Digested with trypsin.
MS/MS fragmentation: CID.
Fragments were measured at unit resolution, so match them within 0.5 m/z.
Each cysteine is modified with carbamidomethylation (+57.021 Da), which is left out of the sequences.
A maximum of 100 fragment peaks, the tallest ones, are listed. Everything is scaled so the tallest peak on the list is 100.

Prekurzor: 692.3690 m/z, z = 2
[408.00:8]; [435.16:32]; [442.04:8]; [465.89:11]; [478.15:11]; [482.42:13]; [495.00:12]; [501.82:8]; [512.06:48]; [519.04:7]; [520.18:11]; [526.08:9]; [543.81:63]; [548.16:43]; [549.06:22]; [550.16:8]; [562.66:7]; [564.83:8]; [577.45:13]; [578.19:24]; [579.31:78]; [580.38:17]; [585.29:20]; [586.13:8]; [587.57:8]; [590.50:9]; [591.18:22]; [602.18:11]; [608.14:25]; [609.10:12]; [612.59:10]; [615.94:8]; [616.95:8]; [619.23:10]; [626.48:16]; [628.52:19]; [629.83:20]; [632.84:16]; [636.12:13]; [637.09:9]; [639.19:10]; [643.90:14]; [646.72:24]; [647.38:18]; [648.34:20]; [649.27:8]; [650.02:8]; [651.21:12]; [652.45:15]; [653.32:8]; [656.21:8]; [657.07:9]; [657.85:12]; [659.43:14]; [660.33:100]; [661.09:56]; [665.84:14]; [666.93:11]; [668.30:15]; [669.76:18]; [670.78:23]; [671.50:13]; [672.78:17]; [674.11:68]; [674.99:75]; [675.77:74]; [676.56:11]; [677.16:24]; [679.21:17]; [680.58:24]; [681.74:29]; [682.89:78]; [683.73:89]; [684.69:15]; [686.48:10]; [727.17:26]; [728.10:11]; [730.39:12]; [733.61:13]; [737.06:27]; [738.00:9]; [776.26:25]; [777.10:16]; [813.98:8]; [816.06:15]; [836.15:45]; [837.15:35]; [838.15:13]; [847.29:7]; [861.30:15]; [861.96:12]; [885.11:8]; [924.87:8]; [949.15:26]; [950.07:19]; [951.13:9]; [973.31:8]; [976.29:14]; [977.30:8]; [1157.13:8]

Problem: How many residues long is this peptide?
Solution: It has 12 residues.

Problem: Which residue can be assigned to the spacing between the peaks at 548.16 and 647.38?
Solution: The peaks are 99.22 apart, matching valine (V) with residue mass 99.07.

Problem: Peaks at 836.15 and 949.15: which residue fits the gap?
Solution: Delta = 113.00; match: leucine or isoleucine (L/I) (residue mass 113.08).

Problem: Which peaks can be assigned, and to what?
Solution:
| m/z | ion |
|---|---|
| 408.00 | y3 +M(+15.99)NK |
| 608.14 | y5 +AE |
| 737.06 | y6 +E |
| 836.15 | y7 +V |
| 949.15 | y8 +L |
| 543.81 | y9^2 +H |
| 579.31 | y10^2 +A |
| 435.16 | b4 |
| 548.16 | b5 +L |
| 647.38 | b6 +V |
| 776.26 | b7 +E |
| 847.29 | b8 +A |
| 976.29 | b9 +E |
| 519.04 | y4-H2O |
| 520.18 | a5 |
| 682.89 | p-H2O^2 |
| 609.10 | y5 13C |
| 738.00 | y6 13C |
| 777.10 | b7 13C |
| 950.07 | y8 13C |
| 977.30 | b9 13C |

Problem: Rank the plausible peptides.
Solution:
1. LLAHLVEAEM(+15.99)NK 0.99

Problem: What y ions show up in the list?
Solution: y3, y5, y6, y7, y8, y9 and y10.

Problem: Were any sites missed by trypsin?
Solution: No, none.

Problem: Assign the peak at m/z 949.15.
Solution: At m/z 949.15 the ion is y8, which denotes the last 8 residues (LVEAEMNK), charge 1+.